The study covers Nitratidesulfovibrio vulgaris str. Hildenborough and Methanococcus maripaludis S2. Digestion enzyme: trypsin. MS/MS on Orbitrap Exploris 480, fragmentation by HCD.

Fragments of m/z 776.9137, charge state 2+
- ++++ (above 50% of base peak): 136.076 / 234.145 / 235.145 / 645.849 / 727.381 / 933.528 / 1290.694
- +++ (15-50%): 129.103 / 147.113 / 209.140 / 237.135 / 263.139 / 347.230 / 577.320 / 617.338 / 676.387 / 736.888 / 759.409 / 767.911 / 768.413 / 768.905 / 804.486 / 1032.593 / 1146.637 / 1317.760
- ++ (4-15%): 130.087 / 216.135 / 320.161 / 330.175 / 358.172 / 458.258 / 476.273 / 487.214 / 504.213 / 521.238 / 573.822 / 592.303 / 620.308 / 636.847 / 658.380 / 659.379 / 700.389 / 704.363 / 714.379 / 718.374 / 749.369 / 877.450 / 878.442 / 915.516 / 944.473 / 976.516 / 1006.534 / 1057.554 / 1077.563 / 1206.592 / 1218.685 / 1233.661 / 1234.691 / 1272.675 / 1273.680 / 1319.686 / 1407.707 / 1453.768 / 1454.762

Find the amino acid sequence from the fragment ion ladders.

The neutral mass calculated from the precursor m/z 776.9137 and charge 2+ is 1551.813 Da.

The y ions, taken from the C-terminus, build up from water plus a proton (19.018):
y1 147.113: +128.095 = K
y2 234.145: +87.032 = S
y3 347.230: +113.085 = L/I
y4 476.273: +129.043 = E
y5 577.320: +101.047 = T
y6 676.387: +99.067 = V
y7 804.486: +128.099 = K
y8 933.528: +129.042 = E
y9 1032.593: +99.065 = V
y10 1146.637: +114.044 = N
y11 1233.661: +87.024 = S
y12 1290.694: +57.033 = G
y13 1453.768: +163.074 = Y
Step from the last y ion to MH+: 99.05 = V

Reading the b ions from the N-terminus, with a proton (1.007) as the start:
b2 263.139: +262.132 = a gap (could be V + Y, in either order)
b3 320.161: +57.022 = G
b5 521.238: +201.077 = a gap (could be N + S, in either order)
b6 620.308: +99.070 = V
b8 877.450: +257.142 = a gap (could be E + K, or R + T, in either order)
b9 976.516: +99.066 = V
b10 1077.563: +101.047 = T
b11 1206.592: +129.029 = E
b12 1319.686: +113.094 = L/I
From the end of the b ladder to the whole peptide (MH+, less water): 215.12 = a gap (could be K + S, in either order)

The assignment is VYGSNVEKVTELSK, and calculation gives its mass as 1551.814 Da. The masses do not tell L from I, so that choice is not read from the ladders.

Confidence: 99%
Peak labels:
mz,ion
235.145,a2
727.381,y13^2+
645.849,y12^2+
1290.694,y12
136.076,imm Y
933.528,y8
234.145,y2
768.413,parent-17^2+
263.139,b2
147.113,y1
577.320,y5
129.103,y1-18
347.230,y3
1032.593,y9
804.486,y7
676.387,y6
767.911,parent-18^2+
1146.637,y10
617.338,y11^2+
320.161,b3
521.238,b5
1273.680,y12-17
620.308,b6
1206.592,b11
976.516,b9
718.374,y13-18^2+
636.847,y12-18^2+
573.822,y10^2+
476.273,y4
1233.661,y11
130.087,y1-17
358.172,int(GSNV)
504.213,b5-17
1319.686,b12
915.516,y8-18
1454.762,y13 13C
216.135,y2-18
877.450,b8
1272.675,y12-18
1077.563,b10
1453.768,y13
458.258,y4-18
658.380,y6-18